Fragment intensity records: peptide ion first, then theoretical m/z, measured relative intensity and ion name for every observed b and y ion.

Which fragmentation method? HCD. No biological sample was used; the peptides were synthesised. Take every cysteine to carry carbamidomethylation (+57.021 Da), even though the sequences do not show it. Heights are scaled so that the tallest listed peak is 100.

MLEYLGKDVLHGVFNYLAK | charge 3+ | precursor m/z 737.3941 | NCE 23
• 147.113 → 23 y1
• 245.132 → 17 b2
• 374.174 → 30 b3
• 524.782 → 47 y9++
• 525.270 → 23 b9++
• 630.859 → 55 y11++
• 650.342 → 46 b11++
• 728.387 → 76 b13++
• 780.930 → 65 y14++
• 837.472 → 43 y15++
• 854.477 → 21 y7
• 911.499 → 58 y8
• 919.004 → 50 y16++
• 950.465 → 19 b8
• 983.525 → 100 y17++
• 997.016 → 22 b17++
• 1032.535 → 28 b18++
• 1049.534 → 26 b9
• 1162.618 → 24 b10

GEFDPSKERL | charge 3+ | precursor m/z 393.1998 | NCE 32
• 132.102 → 9 y1
• 187.071 → 15 b2
• 273.174 → 1 y4++
• 288.203 → 6 y2
• 316.690 → 7 y5++
• 365.216 → 100 y6++
• 417.246 → 12 y3
• 422.730 → 9 y7++
• 496.264 → 4 y8++
• 545.341 → 23 y4
• 632.373 → 59 y5
• 729.425 → 57 y6
• 844.452 → 3 y7

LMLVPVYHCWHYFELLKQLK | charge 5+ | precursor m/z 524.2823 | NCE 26
• 147.113 → 3 y1
• 245.132 → 24 b2
• 260.197 → 1 y2
• 358.216 → 3 b3
• 371.763 → 1 y6++
• 388.255 → 1 y3
• 457.284 → 1 b4
• 502.282 → 1 y11+++
• 516.350 → 2 y4
• 555.625 → 1 y12+++
• 591.350 → 3 y9++
• 601.312 → 5 y13+++
• 629.434 → 1 y5
• 655.666 → 13 y14+++
• 659.880 → 1 y10++
• 688.689 → 7 y15+++
• 721.040 → 100 y16+++
• 742.519 → 2 y6
• 752.919 → 1 y11++
• 754.063 → 12 y17+++
• 832.935 → 4 y12++
• 871.561 → 1 y7
• 901.464 → 4 y13++
• 982.996 → 5 y14++
• 1018.630 → 2 y8
• 1081.056 → 2 y16++

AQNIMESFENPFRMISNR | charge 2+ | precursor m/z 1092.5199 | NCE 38
• 175.119 → 90 y1
• 200.103 → 100 b2
• 314.146 → 95 b3
• 376.194 → 22 y3
• 427.230 → 22 b4
• 489.278 → 10 y4
• 567.795 → 14 y9++
• 620.318 → 28 y5
• 749.367 → 31 y12++

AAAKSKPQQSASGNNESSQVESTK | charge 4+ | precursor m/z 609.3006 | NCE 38
• 143.081 → 37 b2
• 147.113 → 20 y1
• 214.119 → 9 b3
• 248.160 → 19 y2
• 335.193 → 48 y3
• 342.214 → 13 b4
• 429.246 → 9 b5
• 464.235 → 43 y4
• 534.793 → 16 b11++
• 563.304 → 51 y5
• 578.309 → 17 b12++
• 606.820 → 16 b13++
• 663.842 → 45 b14++
• 691.362 → 22 y6
• 720.863 → 31 b15++
• 778.394 → 66 y7
• 865.426 → 100 y8

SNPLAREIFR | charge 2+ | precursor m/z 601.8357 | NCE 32
• 175.119 → 100 y1
• 202.082 → 64 b2
• 299.135 → 20 b3
• 322.187 → 12 y2
• 360.711 → 3 y5++
• 384.704 → 2 b7++
• 396.230 → 4 y6++
• 412.219 → 7 b4
• 435.271 → 32 y3
• 483.256 → 3 b5
• 501.298 → 76 y8++
• 514.780 → 2 b9++
• 558.320 → 9 y9++
• 564.314 → 24 y4
• 639.357 → 11 b6
• 720.415 → 2 y5
• 768.400 → 22 b7
• 791.452 → 5 y6
• 881.484 → 16 b8
• 904.536 → 1 y7
• 1001.589 → 17 y8
• 1028.552 → 45 b9

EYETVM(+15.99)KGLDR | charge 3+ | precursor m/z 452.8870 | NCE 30
• 175.119 → 43 y1
• 290.146 → 11 y2
• 293.113 → 8 b2
• 294.677 → 17 y5++
• 368.195 → 82 y6++
• 403.230 → 11 y3
• 417.729 → 52 y7++
• 460.251 → 100 y4
• 468.253 → 94 y8++
• 532.774 → 46 y9++
• 588.346 → 69 y5
• 614.306 → 9 y10++
• 735.382 → 38 y6